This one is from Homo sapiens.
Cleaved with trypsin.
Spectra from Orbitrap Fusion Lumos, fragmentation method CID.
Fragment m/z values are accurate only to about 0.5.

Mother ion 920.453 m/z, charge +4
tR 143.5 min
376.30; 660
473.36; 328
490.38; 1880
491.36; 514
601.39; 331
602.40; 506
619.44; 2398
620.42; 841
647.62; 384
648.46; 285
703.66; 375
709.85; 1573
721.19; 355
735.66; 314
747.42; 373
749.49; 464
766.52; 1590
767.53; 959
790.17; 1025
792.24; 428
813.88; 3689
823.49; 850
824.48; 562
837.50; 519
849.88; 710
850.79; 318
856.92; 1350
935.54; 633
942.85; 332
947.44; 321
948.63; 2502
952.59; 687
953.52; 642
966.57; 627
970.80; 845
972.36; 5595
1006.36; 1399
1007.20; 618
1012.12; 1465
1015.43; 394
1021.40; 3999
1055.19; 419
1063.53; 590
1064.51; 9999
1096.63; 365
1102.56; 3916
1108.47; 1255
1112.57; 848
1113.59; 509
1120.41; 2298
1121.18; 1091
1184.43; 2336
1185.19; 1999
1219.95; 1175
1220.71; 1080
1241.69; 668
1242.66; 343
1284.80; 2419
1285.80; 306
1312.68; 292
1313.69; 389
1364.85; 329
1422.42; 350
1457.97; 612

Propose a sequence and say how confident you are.
[TMT6plex]-HIDIDPNNAHILDGNAADLQAEC[Carbamidomethyl]DAFENK[TMT6plex] [almost certain]

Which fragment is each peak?
376.30 y1; 490.38 y2; 619.44 y3; 766.52 y4; 837.50 y5; 952.59 y6; 1112.57 y7; 1241.69 y8; 1312.68 y9; 823.49 b5; 970.80 b16(2+); 1006.36 b17(2+); 1063.53 b18(2+); 1120.41 b19(2+); 1184.43 b20(2+); 790.17 b20(3+); 1219.95 b21(2+); 813.88 b21(3+); 473.36 y2-17; 601.39 y3-18; 602.40 y3-17; 749.49 y4-17; 491.36 y2+i; 620.42 y3+i; 767.53 y4+i; 824.48 b5+i; 1113.59 y7+i; 1242.66 y8+i